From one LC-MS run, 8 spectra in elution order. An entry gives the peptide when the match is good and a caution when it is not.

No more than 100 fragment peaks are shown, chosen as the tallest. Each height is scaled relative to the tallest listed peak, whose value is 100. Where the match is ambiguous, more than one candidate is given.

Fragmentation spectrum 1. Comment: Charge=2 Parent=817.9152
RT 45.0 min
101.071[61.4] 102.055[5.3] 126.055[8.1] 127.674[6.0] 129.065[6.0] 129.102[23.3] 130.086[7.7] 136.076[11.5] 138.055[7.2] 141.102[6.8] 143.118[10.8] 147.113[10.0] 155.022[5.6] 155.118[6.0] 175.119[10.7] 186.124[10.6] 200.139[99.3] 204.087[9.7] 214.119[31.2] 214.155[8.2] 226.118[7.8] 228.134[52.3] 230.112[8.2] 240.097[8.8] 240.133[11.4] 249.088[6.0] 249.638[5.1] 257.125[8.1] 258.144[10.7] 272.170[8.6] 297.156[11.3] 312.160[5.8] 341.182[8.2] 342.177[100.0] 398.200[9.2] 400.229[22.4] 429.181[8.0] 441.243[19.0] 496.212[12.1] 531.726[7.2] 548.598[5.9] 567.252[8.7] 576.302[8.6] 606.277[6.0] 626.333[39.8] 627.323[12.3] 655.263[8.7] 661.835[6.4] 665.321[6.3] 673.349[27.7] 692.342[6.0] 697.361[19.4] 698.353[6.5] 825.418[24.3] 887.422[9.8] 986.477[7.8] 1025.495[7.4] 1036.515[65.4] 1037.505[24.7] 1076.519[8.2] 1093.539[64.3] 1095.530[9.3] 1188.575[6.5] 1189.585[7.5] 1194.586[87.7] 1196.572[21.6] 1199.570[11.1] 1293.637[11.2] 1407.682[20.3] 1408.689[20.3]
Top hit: [Carbamidomethyl]-AVNVTGPNGAAPEGAPR
Probability correct: 85%
Molecular formula: C68H111N23O24 | Theoretical neutral mass: 1633.8172 Da
Peak annotations: 342.177 (b3), 200.139 (a2), 1194.586 (y13), 1036.515 (y11), 1093.539 (y12), 101.071 (a1), 228.134 (b2), 626.333 (y6), 214.119 (int VN), 825.418 (y9), 400.229 (y4), 1408.689 (y15 isotope), 1407.682 (y15), 697.361 (y7), 441.243 (b4), 240.133 (int AAP), 297.156 (int GAAP), 1293.637 (y14), 258.144 (int VTG), 175.119 (y1), 186.124 (int VN-CO), 272.170 (y2), 1076.519 (y12-NH3), 226.118 (int GAP), 129.065 (b1), 102.055 (immonium E)

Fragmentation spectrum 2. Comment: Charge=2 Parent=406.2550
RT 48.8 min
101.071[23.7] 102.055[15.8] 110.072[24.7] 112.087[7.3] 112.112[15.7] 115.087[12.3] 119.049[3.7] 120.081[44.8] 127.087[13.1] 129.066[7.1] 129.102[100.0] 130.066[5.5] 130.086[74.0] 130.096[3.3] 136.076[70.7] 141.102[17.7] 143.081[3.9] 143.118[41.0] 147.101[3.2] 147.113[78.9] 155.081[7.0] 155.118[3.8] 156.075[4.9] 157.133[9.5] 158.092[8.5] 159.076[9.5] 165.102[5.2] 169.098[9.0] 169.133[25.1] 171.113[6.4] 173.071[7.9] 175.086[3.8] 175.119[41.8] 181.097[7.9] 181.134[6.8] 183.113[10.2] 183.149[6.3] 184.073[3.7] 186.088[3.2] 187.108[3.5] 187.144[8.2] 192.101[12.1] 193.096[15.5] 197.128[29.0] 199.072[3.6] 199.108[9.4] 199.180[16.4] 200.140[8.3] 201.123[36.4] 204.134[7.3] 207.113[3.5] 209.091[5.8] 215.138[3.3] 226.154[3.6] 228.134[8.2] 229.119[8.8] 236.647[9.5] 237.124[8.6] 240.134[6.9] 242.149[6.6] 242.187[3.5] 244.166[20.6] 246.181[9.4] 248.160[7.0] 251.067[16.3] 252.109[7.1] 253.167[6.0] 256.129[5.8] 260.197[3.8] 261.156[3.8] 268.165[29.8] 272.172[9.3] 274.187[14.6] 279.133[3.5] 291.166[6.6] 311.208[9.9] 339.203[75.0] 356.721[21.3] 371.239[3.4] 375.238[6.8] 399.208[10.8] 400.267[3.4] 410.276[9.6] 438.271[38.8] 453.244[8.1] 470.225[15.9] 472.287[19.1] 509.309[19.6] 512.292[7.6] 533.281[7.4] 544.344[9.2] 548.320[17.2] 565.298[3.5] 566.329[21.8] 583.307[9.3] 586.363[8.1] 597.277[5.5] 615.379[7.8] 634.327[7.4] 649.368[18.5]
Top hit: [Delta:H(2)C(2)]-LGAGQVIK
Probability correct: 85%
Theoretical neutral mass: 810.4963 Da
Peak annotations: 129.102 (y1-H2O), 147.113 (y1), 130.086 (y1-NH3), 268.165 (b3), 197.128 (b2), 169.133 (a2), 101.071 (immonium Q), 244.166 (y4++), 112.112 (a1), 544.344 (y5), 453.244 (b5), 615.379 (y6), 260.197 (y2), 242.187 (y2-H2O), 186.088 (int GAG)

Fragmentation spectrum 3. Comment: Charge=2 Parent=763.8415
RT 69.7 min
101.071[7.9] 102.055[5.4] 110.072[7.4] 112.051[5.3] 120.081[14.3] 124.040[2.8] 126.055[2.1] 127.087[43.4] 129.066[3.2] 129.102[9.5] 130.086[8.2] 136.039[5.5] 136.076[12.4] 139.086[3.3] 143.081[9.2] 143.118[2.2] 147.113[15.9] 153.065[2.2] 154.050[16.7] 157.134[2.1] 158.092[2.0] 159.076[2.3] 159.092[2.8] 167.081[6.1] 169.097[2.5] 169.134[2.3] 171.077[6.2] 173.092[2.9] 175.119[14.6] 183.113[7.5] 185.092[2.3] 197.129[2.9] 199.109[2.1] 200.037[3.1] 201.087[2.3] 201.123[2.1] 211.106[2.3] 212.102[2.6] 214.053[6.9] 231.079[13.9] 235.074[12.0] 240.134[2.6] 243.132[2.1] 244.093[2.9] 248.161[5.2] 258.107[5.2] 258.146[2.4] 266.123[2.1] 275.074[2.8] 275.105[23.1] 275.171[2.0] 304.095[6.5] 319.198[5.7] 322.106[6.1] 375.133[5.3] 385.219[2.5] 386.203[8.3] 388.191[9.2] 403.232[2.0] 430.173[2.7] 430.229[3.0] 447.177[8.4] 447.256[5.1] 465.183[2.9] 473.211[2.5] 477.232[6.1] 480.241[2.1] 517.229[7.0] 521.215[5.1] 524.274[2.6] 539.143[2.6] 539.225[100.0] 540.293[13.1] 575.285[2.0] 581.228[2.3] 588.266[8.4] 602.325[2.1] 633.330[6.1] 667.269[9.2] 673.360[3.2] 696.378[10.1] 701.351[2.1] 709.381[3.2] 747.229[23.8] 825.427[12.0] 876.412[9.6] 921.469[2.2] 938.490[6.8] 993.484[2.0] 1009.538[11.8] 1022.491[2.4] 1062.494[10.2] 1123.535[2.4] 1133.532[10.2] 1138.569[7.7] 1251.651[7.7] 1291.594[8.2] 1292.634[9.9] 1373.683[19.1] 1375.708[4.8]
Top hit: SM[Oxidation]SAAWDQWQATK isolated at M+1
Probability correct: 99%
Molecular formula: C66H96N18O22S | Theoretical neutral mass: 1524.6667 Da
Peak annotations: 147.113 (y1), 235.074 (b2), 1062.494 (y8), 1133.532 (y9), 876.412 (y7), 129.102 (y1-H2O), 1291.594 (y11), 130.086 (y1-NH3), 101.071 (immonium Q), 304.095 (b3-H2O), 171.077 (b2-CH4SO), 322.106 (b3), 633.330 (y5), 319.198 (y3), 375.133 (b4-H2O), 248.161 (y2), 258.107 (b3-CH4SO), 447.256 (y4), 430.229 (y4-NH3), 159.092 (immonium W)

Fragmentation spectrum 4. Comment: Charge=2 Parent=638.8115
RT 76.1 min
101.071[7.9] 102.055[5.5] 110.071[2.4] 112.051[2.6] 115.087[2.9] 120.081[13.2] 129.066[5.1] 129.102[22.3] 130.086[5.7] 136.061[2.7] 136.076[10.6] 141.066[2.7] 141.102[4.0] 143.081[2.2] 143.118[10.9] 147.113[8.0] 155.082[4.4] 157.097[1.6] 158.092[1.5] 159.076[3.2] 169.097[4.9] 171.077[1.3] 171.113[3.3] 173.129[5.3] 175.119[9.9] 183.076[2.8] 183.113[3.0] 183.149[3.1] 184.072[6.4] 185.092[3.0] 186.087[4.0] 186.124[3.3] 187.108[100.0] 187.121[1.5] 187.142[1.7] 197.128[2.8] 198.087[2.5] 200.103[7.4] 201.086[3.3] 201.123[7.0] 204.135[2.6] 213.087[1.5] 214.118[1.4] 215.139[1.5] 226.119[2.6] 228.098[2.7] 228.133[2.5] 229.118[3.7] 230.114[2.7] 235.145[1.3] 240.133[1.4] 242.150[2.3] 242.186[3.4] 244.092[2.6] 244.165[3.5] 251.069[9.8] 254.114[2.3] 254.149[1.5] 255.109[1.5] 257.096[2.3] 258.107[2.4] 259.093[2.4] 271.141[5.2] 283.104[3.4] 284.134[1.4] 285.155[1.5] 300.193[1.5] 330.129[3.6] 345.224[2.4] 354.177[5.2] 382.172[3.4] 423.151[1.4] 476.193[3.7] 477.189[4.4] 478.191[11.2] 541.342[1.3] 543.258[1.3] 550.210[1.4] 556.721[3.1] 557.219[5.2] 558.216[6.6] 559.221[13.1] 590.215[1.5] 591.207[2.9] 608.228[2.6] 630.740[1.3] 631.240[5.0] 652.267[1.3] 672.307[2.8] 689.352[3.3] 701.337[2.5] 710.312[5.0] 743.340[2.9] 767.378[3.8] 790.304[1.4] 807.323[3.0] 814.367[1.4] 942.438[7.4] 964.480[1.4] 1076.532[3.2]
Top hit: GAASGYDNAVALPA
Probability correct: 55%
Peak annotations: 187.108 (y2), 136.076 (immonium Y), 101.071 (a2), 200.103 (b3), 129.066 (b2), 169.097 (y2-H2O), 807.323 (b9), 230.114 (int AAS), 242.150 (int AVA), 285.155 (int NAV), 300.193 (y3), 790.304 (b9-NH3), 423.151 (int SGYD), 541.342 (y6)

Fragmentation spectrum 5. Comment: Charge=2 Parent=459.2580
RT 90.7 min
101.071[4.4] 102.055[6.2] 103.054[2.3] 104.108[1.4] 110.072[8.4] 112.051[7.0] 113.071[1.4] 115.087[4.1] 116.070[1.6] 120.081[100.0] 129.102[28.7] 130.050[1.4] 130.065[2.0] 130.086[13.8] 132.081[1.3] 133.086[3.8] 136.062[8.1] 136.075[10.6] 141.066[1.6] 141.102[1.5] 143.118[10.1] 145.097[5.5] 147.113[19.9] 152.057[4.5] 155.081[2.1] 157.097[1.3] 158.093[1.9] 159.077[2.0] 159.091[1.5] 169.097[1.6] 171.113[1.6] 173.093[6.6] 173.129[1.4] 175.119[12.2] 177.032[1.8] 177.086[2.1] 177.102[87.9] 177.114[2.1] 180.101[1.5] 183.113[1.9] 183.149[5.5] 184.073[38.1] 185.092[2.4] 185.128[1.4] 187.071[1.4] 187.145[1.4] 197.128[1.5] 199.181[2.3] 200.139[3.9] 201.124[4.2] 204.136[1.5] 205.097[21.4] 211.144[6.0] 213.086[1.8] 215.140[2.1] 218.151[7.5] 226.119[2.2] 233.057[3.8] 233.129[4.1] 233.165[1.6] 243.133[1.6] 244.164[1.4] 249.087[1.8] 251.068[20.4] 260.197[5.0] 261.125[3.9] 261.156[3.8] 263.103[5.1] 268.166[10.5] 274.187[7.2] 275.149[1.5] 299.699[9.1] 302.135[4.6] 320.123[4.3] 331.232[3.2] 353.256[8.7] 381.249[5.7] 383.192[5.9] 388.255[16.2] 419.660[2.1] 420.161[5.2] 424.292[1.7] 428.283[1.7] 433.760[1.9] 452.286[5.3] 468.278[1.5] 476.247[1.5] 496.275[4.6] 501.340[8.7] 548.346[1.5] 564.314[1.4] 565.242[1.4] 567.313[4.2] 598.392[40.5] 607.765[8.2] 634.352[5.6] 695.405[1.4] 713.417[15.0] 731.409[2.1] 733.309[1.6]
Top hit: GFDPLGLAK
Probability correct: 99%
Molecular formula: C43H68N10O12 | Theoretical neutral mass: 916.5018 Da
Peak annotations: 120.081 (immonium F), 177.102 (a2), 598.392 (y6), 129.102 (y1-H2O), 205.097 (b2), 147.113 (y1), 388.255 (y4), 713.417 (y7), 130.086 (y1-NH3), 268.166 (int PLG), 143.118 (int LG-CO), 299.699 (y6++), 501.340 (y5), 218.151 (y2), 211.144 (int PL), 383.192 (int DPLG), 381.249 (int PLGL), 183.149 (int PL-CO), 452.286 (int PLGLA), 263.103 (int FD), 320.123 (b3), 201.124 (y2-NH3), 200.139 (y2-H2O), 331.232 (y3), 185.092 (int DP-CO), 213.086 (int DP), 171.113 (int LG), 185.128 (int LA), 695.405 (y7-H2O)

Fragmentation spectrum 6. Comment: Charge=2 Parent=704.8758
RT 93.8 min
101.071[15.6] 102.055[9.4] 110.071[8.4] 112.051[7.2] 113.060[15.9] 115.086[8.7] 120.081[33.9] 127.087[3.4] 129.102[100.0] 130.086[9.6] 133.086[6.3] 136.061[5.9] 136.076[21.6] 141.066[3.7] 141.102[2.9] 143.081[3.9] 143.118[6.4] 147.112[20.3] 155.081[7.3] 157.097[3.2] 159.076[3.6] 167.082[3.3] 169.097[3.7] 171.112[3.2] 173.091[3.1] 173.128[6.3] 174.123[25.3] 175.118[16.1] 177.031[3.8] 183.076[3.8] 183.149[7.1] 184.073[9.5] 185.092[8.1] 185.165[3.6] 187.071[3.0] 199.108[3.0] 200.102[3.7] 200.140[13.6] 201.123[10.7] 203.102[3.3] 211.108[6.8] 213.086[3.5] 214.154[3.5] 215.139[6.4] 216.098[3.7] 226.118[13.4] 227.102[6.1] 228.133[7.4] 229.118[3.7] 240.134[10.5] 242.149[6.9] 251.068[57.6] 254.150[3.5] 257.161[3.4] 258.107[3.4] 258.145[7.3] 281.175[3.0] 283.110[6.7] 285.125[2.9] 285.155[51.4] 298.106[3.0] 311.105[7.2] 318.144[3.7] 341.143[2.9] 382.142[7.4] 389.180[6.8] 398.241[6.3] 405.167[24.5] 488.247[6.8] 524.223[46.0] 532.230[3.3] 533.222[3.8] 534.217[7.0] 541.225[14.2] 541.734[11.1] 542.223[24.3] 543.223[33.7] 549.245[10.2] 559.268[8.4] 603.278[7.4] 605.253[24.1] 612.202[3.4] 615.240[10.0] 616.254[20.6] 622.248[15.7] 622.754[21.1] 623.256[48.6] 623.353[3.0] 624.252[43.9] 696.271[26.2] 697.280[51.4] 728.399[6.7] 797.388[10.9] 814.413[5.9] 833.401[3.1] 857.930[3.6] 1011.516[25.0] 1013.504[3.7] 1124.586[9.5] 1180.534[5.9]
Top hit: unknown

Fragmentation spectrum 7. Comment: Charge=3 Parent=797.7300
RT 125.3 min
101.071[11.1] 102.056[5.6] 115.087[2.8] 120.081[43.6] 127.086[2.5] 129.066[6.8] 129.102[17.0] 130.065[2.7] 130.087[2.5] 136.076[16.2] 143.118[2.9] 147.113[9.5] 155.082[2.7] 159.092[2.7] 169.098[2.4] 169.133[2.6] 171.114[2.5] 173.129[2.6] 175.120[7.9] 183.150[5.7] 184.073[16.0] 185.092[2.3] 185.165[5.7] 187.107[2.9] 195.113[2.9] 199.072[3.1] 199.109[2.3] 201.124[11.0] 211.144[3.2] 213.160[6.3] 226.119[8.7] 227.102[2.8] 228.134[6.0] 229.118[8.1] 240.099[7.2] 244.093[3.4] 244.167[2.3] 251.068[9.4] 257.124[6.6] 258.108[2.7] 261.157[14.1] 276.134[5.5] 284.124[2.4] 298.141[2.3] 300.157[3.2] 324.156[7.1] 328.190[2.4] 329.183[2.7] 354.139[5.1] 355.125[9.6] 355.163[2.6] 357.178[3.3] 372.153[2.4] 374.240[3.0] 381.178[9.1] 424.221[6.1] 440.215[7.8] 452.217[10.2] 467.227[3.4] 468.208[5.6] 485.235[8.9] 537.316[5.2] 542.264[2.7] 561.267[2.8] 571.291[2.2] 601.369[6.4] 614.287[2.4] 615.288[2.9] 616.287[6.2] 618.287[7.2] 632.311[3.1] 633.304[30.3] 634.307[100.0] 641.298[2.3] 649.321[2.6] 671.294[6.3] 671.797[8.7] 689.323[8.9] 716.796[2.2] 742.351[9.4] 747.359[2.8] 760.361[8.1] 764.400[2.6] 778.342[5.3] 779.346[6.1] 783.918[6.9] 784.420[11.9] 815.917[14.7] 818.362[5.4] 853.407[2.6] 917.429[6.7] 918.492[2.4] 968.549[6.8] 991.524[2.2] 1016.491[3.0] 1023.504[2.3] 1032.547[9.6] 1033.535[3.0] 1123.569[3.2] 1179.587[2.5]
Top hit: QQDIFQPPEGAFGGGLM[Oxidation]GGLLNK isolated at M+1
Probability correct: 99%
Molecular formula: C106H164N28O33S | Theoretical neutral mass: 2389.1736 Da
Peak annotations: 120.081 (immonium F), 129.102 (y1-H2O), 815.917 (y17++), 261.157 (y2), 784.420 (y17-CH4SO++ isotope), 101.071 (a1), 452.217 (int QPPE), 355.125 (b3-NH3), 1032.547 (y11), 147.113 (y1), 742.351 (b6-H2O), 381.178 (int PPEG), 485.235 (b4), 760.361 (b6), 240.099 (b2-NH3), 324.156 (int PPE), 783.918 (y17-CH4SO++), 968.549 (y11-CH4SO), 257.124 (b2), 601.369 (y6), 616.287 (b5-NH3 isotope), 228.134 (int GGL), 468.208 (b4-NH3), 102.056 (immonium E), 276.134 (int GAF), 354.139 (b3-H2O), 467.227 (b4-H2O), 357.178 (int QDI), 632.311 (b5), 374.240 (y3), 615.288 (b5-NH3), 258.108 (int EGA), 355.163 (int PEGA), 130.087 (y1-NH3), 284.124 (int PEG), 918.492 (y9), 372.153 (b3), 614.287 (b5-H2O), 244.167 (y4++)

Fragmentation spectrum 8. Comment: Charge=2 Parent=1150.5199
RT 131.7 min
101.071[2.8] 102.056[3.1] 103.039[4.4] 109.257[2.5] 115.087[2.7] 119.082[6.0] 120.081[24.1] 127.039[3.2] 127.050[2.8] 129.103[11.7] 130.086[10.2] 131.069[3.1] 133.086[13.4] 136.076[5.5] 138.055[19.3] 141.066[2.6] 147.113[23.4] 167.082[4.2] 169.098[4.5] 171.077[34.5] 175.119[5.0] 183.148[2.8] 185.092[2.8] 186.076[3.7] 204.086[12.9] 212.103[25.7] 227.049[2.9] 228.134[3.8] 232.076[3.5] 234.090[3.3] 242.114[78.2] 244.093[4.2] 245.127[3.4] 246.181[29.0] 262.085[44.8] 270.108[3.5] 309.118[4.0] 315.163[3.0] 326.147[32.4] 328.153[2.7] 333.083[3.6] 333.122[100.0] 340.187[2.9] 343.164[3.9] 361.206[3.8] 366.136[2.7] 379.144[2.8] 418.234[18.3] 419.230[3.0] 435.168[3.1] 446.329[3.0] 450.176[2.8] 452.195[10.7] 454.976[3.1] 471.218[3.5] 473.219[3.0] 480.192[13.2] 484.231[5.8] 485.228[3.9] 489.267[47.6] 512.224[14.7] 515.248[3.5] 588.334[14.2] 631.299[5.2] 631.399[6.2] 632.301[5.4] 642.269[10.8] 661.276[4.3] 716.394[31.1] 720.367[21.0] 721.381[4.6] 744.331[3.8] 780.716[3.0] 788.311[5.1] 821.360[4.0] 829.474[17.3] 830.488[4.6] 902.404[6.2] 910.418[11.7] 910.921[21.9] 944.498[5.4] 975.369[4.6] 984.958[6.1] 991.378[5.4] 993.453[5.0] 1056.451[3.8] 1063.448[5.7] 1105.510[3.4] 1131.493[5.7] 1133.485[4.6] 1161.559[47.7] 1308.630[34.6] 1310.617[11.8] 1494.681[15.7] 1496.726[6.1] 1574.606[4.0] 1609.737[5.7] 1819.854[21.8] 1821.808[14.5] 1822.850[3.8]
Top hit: TC[Carbamidomethyl]AFPNNWFGC[Carbamidomethyl]DIGAVAGDVK isolated at M+1
Probability correct: 90%
Could also be: TC[Carbamidomethyl]AFPNN[Deamidated]WFGC[Carbamidomethyl]DIGAVAGDVK [10%]
Molecular formula: C101H147N27O31S2 | Theoretical neutral mass: 2298.0198 Da
Peak annotations for the first candidate: 333.122 (b3), 1161.559 (y12), 489.267 (y5), 262.085 (b2), 1308.630 (y13), 326.147 (int PNN), 716.394 (y8), 246.181 (y2), 212.103 (int PN), 120.081 (immonium F), 147.113 (y1), 910.921 (y17++ isotope), 1819.854 (y17), 418.234 (y4), 829.474 (y9), 512.224 (int PNNW), 588.334 (y6), 480.192 (b4), 129.103 (y1-H2O), 910.418 (y17++), 452.195 (a4), 130.086 (y1-NH3), 944.498 (y10), 788.311 (b7-NH3), 244.093 (int AGD), 361.206 (y3), 228.134 (int GAV), 232.076 (int C[Carbamidomethyl]A), 245.127 (int FP), 234.090 (a2), 379.144 (int C[Carbamidomethyl]AF)

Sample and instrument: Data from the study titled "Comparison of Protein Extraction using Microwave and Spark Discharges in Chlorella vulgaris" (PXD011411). Taxon: Chlorella vulgaris. The sample: material: whole cells; treatment: spark discharge; extract: pellet; time: directly processed. Enzyme: trypsin. The fragmentation method was HCD, and the measurements were made on Q Exactive.